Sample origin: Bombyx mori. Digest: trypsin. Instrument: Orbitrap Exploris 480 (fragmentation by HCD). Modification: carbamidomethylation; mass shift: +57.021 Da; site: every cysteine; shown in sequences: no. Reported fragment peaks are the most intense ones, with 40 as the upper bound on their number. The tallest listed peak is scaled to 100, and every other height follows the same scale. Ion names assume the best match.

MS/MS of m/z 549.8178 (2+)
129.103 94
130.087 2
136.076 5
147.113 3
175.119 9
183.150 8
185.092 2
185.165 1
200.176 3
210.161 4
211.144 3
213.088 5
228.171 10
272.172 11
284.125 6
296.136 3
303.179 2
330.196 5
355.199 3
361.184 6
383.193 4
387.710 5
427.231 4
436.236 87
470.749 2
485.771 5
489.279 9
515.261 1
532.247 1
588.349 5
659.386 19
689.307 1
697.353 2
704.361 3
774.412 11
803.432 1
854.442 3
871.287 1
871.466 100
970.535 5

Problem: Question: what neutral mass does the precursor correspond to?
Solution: From (m/z − 1.00728) × 2 we get 1097.621 Da.

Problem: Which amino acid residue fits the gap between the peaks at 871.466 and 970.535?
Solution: The two peaks differ by 99.069; this matches valine (V), residue mass 99.068.

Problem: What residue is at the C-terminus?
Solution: R, arginine.

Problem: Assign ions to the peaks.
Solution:
175.119: y1+ +R
361.184: y3+ +GE
489.279: y4+ +K
588.349: y5+ +V
659.386: y6+ +A
330.196: y6++
774.412: y7+ +D
387.710: y7++
871.466: y8+ +P
436.236: y8++
970.535: y9+ +V
485.771: y9++
228.171: b2+ +KV
854.442: y8-NH3+
427.231: y8-H2O++
210.161: b2-H2O+
211.144: b2-NH3+
200.176: a2+
185.092: internal PD-CO
213.088: internal PD
284.125: internal PDA
383.193: internal VPDA

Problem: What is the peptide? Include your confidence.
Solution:
1. KVPDAVKGER, 99%